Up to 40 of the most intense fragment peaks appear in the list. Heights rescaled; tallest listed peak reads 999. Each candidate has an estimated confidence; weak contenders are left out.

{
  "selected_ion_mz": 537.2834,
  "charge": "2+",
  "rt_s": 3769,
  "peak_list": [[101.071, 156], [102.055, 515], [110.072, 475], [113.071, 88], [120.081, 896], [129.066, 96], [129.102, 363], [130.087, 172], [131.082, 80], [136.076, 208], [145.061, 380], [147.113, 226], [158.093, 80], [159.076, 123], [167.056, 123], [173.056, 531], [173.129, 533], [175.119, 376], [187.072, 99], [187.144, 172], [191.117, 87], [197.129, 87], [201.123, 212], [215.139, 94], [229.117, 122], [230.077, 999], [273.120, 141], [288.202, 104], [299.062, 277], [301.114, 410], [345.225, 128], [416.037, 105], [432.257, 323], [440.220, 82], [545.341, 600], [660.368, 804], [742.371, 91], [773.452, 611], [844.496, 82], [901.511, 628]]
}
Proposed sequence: (+43.01)-EGALDLSGLR
How sure: 0.99
Monoisotopic mass: 1072.5513 Da; Error: +0.9 ppm; Intensity explained: 67%; Bond coverage: 9 of 9; Taxon: Homo sapiens; Observed mass: 1072.552 Da; Order not shown by the fragments: none
Marked peaks: 101.071 (int. GA-CO), 102.055 (immonium E), 129.066 (int. GA), 145.061 (a1), 158.093 (y1-NH3), 173.056 (b1), 173.129 (int. LS-CO), 175.119 (y1), 201.123 (int. LS), 229.117 (int. LD), 230.077 (b2), 273.120 (a3), 288.202 (y2), 301.114 (b3), 345.225 (y3), 432.257 (y4), 545.341 (y5), 660.368 (y6), 773.452 (y7), 844.496 (y8), 901.511 (y9)

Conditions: Organism of origin: Homo sapiens. Experimental condition: material: liver tissue; method: LC-MS/MS, Q Exactive HF. Peptides were produced with trypsin as the protease. The data were collected using HCD fragmentation.